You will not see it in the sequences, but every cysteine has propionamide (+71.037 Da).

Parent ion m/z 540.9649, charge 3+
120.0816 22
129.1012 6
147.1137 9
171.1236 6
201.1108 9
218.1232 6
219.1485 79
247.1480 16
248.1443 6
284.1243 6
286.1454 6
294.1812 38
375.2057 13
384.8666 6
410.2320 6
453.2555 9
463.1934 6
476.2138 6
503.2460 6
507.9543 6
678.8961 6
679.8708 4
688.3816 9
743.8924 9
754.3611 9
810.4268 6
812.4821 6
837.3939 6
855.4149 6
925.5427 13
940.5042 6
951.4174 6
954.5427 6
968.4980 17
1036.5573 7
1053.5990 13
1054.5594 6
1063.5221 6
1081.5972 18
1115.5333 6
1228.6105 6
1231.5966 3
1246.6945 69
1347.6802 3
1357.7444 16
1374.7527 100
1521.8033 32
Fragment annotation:
147.11	y1
294.18	y2
1246.69	y11
1374.75	y12
1521.80	y13
247.15	b2
375.21	b3
129.10	y1-H2O
1357.74	y12-NH3
219.15	a2
120.08	imm(F)
ID: VFQGNRPTNSIIFK, probable
Mods: none
Molecular formula: C74H117N21O20
Monoisotopic mass: 1619.8784 Da
Mass error: -3.4 ppm
Matched intensity: 60%
Backbone bonds with an ion: 5 of 13
Measured neutral mass: 1619.873 Da
Order not fixed by the main ion series: G4-I12

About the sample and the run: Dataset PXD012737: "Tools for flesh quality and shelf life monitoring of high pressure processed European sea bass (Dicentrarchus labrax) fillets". The sample originates from Dicentrarchus labrax. Sample details: run type: pooled QC. The digestion used trypsin. The mass spectrometer used for acquisition was TripleTOF 5600.